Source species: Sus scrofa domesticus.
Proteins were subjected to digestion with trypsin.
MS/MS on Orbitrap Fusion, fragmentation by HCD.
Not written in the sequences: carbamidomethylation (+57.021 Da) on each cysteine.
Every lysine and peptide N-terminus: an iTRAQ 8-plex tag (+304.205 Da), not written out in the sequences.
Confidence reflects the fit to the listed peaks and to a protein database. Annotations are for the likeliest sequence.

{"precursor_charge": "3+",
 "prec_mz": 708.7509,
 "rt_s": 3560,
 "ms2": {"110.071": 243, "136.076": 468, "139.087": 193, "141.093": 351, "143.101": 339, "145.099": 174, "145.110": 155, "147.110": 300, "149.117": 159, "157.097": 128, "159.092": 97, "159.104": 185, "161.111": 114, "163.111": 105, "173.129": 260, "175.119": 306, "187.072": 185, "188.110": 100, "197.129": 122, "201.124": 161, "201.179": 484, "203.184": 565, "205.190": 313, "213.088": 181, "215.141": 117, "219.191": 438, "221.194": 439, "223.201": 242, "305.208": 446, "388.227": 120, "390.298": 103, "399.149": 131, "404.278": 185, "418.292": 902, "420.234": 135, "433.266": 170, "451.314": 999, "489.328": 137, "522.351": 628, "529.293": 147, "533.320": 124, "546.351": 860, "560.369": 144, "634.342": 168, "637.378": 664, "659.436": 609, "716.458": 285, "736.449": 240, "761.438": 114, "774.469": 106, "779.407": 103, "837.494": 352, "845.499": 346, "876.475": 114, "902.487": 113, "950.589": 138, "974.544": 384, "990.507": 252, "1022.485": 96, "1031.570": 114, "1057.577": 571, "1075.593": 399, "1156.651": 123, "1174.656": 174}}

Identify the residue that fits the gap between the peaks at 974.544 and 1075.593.
Subtraction gives 101.049, which matches the residue mass of threonine (T) (101.048).

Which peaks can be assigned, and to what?
451.31 (y1), 522.35 (y2), 637.38 (y3), 736.45 (y4), 837.49 (y5), 950.59 (y6), 418.29 (b1), 546.35 (b2), 659.44 (b3), 716.46 (b4), 845.50 (b5), 974.54 (b6), 1075.59 (b7), 1174.66 (b8), 1057.58 (b7-H2O), 1156.65 (b8-H2O), 390.30 (a1), 173.13 (internal TV-CO), 187.07 (internal GE), 201.12 (internal TV)

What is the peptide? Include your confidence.
1) IQIGEETVITVDAK: 0.99

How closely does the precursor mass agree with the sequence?
m/z calculated: 708.7506. Resulting error: +0.5 ppm.

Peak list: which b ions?
b1, b2, b3, b4, b5, b6, b7 and b8.

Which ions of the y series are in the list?
y1, y2, y3, y4, y5 and y6.

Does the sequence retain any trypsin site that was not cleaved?
None present.